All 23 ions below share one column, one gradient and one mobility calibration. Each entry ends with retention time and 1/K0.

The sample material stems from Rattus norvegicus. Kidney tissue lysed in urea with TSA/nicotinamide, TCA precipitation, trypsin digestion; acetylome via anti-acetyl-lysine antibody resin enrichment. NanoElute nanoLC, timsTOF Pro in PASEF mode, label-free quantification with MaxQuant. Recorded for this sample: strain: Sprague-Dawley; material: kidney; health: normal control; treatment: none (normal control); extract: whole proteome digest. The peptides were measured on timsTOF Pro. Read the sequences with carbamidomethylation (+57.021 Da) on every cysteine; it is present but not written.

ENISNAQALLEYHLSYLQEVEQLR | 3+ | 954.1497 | 79.4 min | 1.072
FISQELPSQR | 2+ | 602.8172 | 29.6 min | 0.920
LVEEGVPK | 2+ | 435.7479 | 15.8 min | 0.800
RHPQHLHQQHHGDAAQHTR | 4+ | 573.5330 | 4.1 min | 0.835
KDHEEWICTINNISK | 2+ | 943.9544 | 42.1 min | 1.148
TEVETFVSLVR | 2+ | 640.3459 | 66.0 min | 0.935
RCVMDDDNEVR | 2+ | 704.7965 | 10.5 min | 0.988
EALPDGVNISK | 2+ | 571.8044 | 34.4 min | 0.896
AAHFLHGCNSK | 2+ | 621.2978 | 7.6 min | 0.964
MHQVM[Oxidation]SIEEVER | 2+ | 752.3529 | 20.2 min | 1.019
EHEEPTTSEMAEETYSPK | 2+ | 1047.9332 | 23.3 min | 1.181
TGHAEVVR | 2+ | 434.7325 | 7.4 min | 0.822
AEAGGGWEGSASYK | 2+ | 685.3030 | 20.4 min | 0.964
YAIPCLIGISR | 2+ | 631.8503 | 70.4 min | 0.946
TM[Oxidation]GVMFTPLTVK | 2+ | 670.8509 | 61.0 min | 0.984
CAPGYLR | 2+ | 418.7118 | 13.6 min | 0.824
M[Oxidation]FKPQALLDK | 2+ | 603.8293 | 35.2 min | 0.955
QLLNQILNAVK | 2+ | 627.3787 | 76.3 min | 0.977
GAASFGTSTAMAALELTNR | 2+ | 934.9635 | 71.8 min | 1.168
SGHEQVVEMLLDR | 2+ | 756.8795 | 55.2 min | 1.035
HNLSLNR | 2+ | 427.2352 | 9.2 min | 0.791
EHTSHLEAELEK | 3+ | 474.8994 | 12.5 min | 0.884
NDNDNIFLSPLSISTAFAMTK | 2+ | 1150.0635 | 83.3 min | 1.302